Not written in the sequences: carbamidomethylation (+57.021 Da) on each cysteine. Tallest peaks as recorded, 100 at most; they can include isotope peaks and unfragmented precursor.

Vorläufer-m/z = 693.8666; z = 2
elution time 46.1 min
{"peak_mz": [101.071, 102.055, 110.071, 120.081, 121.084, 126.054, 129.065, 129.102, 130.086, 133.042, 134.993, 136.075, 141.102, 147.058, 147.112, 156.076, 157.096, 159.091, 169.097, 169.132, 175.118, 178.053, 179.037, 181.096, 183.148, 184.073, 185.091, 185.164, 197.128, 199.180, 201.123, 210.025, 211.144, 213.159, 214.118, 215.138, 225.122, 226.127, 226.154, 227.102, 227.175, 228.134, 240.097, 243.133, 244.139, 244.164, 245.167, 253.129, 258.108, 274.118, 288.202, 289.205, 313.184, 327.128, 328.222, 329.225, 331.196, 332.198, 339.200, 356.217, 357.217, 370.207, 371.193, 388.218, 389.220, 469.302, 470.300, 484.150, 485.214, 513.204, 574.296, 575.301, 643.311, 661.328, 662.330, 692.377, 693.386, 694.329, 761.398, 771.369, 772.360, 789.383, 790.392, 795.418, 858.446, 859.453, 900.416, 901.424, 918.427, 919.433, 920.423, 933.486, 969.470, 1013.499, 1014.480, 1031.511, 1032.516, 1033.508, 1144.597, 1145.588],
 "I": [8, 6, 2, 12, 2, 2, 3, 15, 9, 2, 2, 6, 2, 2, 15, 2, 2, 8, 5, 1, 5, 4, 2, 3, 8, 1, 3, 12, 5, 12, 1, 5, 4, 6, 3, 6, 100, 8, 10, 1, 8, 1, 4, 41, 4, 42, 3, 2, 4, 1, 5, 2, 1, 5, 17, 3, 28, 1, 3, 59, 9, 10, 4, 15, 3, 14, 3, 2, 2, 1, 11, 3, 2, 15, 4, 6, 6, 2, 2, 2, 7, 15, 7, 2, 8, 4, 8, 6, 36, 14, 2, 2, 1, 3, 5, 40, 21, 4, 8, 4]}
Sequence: [+42.0106]-TVIIEQSWGSPK (prob. 99%)
Modifications: acetylation on the N-terminus
Theoretical neutral mass: 1385.7191 Da
Error: -0.3 ppm
Intensity explained: 82%
Source protein: 60 kDa heat shock protein, mitochondrial (HSPD1, P10809)
Protein positions: 61-72
Fragment annotation: 101.071 imm(Q); 102.055 imm(E); 129.102 y1-H2O; 130.086 y1-NH3; 147.112 y1; 157.096 internal SP-CO; 159.091 imm(W); 185.091 internal SP; 185.164 internal VI-CO; 199.180 internal II-CO; 213.159 internal VI; 215.138 a2; 225.122 b2-H2O; 226.127 b2-H2O 13C; 226.154 y2-H2O; 227.175 internal II; 240.097 internal EQ-H2O; 243.133 b2; 244.139 b2 13C; 244.164 y2; 245.167 y2 13C; 258.108 internal EQ; 274.118 internal SW; 313.184 y3-H2O; 328.222 a3; 329.225 a3 13C; 331.196 y3; 332.198 y3 13C; 356.217 b3; 357.217 b3 13C; 370.207 y4-H2O; 371.193 y4-NH3; 388.218 y4; 389.220 y4 13C; 469.302 b4; 574.296 y5; 575.301 y5 13C; 643.311 y6-H2O; 661.328 y6; 662.330 y6 13C; 771.369 y7-H2O; 772.360 y7-NH3; 789.383 y7; 790.392 y7 13C; 795.418 b7-H2O; 900.416 y8-H2O; 901.424 y8-H2O 13C; 918.427 y8; 919.433 y8 13C; 1013.499 y9-H2O; 1014.480 y9-NH3; 1031.511 y9; 1032.516 y9 13C; 1144.597 y10

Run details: Derived from Homo sapiens. Sample details: run type: fraction series; material: post-mortem brain tissue; clinical group: dementia; fraction: ERLIC fraction 06. Cleaved with trypsin. Fragmentation mode: HCD.